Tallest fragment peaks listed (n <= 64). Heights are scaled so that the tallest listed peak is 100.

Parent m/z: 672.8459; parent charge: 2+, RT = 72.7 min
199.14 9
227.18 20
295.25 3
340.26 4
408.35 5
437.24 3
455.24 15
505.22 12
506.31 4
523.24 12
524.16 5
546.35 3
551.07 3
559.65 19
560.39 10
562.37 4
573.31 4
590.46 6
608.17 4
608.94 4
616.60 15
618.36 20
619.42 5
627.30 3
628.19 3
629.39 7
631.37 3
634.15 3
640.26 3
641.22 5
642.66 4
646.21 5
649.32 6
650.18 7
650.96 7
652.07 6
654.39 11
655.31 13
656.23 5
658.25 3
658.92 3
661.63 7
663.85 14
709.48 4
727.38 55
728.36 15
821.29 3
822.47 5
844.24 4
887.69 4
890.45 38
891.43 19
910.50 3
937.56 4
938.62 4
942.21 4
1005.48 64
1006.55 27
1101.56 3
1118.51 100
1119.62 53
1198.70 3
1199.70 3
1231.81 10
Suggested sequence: ILIDYGFDNFK
Certainty: near certain, 99%
Modified residues: none
Elemental formula: C65H93N13O18
Calculated mass: 1343.6762 Da
Matched intensity: 74%
Backbone bonds with an ion: 8 of 10
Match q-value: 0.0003
Precursor neutral mass: 1343.677 Da
Order taken from the database: G6-F7, N9-F10
Interpreted peaks: 1118.51: y9 | 1005.48: y8 | 727.38: y6 | 1119.62: y9 13C | 890.45: y7 | 1006.55: y8 13C | 227.18: b2 | 618.36: b5 | 891.43: y7 13C | 559.65: y9++ | 616.60: y10++ | 728.36: y6 13C | 455.24: b4 | 663.85: p-H2O++ | 505.22: y4-H2O | 523.24: y4 | 199.14: a2 | 619.42: b5 13C | 822.47: b7 | 408.35: y3 | 524.16: y4 13C | 340.26: b3 | 937.56: b8 | 1101.56: y9-NH3 | 437.24: b4-H2O | 1198.70: b10

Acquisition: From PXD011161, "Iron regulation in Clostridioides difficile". The sample is from Clostridioides difficile 050-P50-2011. The study examines how Clostridioides difficile adapts to iron limitation and what role the ferric uptake regulator Fur plays, using transcriptomics, proteomics and metabolomics. Wild type and a fur mutant were grown in minimal medium with low (0.2 µM) or high (15 µM) iron and harvested in exponential phase. Sample details: material: cells (cytoplasmic proteome); genotype: wild type; treatment: high iron; dose: 15 µM iron; time: exponential growth phase; medium: Clostridium difficile minimal medium (CDMM). Enzyme: trypsin. Spectra were recorded on LTQ Orbitrap Elite using CID fragmentation. Low-resolution MS/MS; allow 0.5 m/z on fragment masses.